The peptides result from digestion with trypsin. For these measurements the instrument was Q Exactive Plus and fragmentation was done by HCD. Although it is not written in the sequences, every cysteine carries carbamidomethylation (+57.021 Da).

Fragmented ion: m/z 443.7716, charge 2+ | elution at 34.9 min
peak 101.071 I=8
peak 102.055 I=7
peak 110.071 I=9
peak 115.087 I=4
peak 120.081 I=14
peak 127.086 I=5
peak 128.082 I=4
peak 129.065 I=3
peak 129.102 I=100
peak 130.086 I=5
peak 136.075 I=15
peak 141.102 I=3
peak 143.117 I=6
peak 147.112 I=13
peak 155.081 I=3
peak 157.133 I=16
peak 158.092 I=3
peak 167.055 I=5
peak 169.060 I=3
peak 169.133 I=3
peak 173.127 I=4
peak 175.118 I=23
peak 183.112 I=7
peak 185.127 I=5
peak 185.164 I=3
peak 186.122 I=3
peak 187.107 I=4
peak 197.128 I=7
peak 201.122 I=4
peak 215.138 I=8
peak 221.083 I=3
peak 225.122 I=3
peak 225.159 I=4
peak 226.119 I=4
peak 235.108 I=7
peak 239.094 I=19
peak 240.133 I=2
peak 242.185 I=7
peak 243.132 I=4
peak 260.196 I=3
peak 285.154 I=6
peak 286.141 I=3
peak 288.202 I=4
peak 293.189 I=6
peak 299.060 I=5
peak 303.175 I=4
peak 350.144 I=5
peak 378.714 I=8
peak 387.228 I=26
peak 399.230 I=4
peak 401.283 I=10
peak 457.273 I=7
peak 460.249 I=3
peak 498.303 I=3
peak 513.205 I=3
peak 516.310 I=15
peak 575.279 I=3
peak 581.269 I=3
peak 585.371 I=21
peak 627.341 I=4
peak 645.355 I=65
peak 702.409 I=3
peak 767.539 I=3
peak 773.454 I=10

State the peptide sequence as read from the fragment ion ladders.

Precursor: m/z 443.7716; charge: 2+; neutral mass: 885.529 Da.

y series, reading in from the C-terminus, initial value water plus a proton (19.018):
y1 175.118: +156.100 = R
y2 288.202: +113.084 = L/I
y3 401.283: +113.081 = L/I
y4 516.310: +115.027 = D
y5 645.355: +129.045 = E
y6 773.454: +128.099 = K
From the last y ion to the whole peptide (MH+): 113.08 = L/I

The matching sequence is LKEDILR, which has a calculated mass of 885.528 Da. The mass differences alone cannot distinguish L from I.

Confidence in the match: almost certain, 99%
Peak annotations: y1 (175.118), y2 (288.202), y3 (401.283), y4 (516.310), y5 (645.355), y6 (773.454), y6^2 (387.228), b2 (242.185), y1-NH3 (158.092), y4-H2O (498.303), y5-H2O (627.341), y6-NH3^2 (378.714), b2-NH3 (225.159), imm. E (102.055)